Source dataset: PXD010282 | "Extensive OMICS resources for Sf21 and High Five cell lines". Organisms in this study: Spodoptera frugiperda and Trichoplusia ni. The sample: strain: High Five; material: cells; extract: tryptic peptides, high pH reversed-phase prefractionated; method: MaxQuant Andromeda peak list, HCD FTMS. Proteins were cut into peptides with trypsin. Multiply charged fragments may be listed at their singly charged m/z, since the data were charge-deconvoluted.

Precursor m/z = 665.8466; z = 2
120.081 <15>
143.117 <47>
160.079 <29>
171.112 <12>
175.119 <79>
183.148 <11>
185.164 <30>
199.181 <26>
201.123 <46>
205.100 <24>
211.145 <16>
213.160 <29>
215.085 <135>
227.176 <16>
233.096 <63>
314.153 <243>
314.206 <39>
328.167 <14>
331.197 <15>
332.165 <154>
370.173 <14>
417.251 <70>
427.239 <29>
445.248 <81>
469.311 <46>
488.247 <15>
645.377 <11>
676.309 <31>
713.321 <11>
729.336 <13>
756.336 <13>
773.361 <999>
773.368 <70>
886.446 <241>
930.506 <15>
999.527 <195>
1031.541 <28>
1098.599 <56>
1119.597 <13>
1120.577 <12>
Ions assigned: 773.361 = y7, 314.153 = b3-H2O, 886.446 = y8, 999.527 = y9, 332.165 = b3, 215.085 = b2-H2O, 445.248 = b4, 175.119 = y1, 417.251 = a4, 233.096 = b2, 1098.599 = y10, 201.123 = int TV, 314.206 = int TVI, 676.309 = y6, 185.164 = int VI-CO, 427.239 = b4-H2O, 213.160 = int VI, 199.181 = int IL-CO, 205.100 = a2, 211.145 = int LP, 227.176 = int IL, 488.247 = y4, 370.173 = y3-NH3, 756.336 = y7-NH3, 183.148 = int LP-CO
Hits:
* MTVILPGMTPDR, confident
Molecular formula: C57H99N15O17S2 | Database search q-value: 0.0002